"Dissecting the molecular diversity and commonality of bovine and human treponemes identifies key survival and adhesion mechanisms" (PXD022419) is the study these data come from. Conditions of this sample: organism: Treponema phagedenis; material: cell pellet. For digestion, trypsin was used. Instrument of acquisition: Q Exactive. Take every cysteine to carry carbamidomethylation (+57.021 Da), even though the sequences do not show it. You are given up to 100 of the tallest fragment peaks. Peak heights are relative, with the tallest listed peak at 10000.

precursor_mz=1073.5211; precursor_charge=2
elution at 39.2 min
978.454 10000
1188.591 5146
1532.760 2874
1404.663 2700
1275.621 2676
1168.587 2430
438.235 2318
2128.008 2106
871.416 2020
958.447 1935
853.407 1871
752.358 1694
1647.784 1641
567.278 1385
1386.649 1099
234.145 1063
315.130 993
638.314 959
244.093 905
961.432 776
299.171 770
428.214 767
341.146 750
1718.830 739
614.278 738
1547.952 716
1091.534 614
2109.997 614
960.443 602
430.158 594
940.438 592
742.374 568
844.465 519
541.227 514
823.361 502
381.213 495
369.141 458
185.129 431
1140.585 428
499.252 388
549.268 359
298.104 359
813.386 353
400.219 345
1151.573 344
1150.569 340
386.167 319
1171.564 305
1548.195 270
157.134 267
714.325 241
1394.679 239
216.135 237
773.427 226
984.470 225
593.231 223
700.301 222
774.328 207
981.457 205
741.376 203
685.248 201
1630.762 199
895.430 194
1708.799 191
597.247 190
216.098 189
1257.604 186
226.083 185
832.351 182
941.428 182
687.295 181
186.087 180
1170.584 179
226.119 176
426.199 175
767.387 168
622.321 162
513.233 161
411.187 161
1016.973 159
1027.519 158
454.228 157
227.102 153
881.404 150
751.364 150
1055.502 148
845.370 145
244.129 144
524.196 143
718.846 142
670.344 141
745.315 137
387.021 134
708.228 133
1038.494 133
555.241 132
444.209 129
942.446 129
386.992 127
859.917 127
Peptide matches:
1. LANEADKESPLPENAEGFSK	0.99
Monoisotopic mass: 2145.0226 Da | Explained intensity: 85% | Measured neutral mass: 2145.028 Da
Fragment annotation:
978.454: y9
1188.591: y11
1532.760: y14
1404.663: y13
1275.621: y12
1168.587: b11
438.235: y4
871.416: b8
958.447: b9
853.407: b8-H2O
752.358: y7
1647.784: y15
567.278: y5
1386.649: y13-H2O
234.145: y2
315.130: internal ANE
638.314: y6
244.093: internal NE
961.432: y9-NH3
299.171: b3
428.214: b4
341.146: internal PEN
1718.830: y16
614.278: b6
1091.534: y10
960.443: y9-H2O
430.158: internal NEAD
940.438: b9-H2O
742.374: b7
541.227: internal PENAE
381.213: y3
185.129: b2
1140.585: a11
499.252: b5
549.268: y5-H2O
400.219: a4
1151.573: b11-H2O isotope
1150.569: b11-H2O
386.167: internal ANEA
1171.564: y11-NH3
157.134: a2
1394.679: b13
216.135: y2-H2O
981.457: y18++
1630.762: y15-NH3
1708.799: b16
597.247: b6-NH3
216.098: internal NE-CO
1257.604: y12-H2O
226.083: internal NE-H2O
941.428: b9-NH3
186.087: internal AN
1170.584: y11-H2O
622.321: internal PLPENA
411.187: b4-NH3
1016.973: y19++
454.228: internal LPEN
227.102: internal PE
881.404: y8
1055.502: b10
244.129: internal DK
444.209: internal EADK
859.917: y16++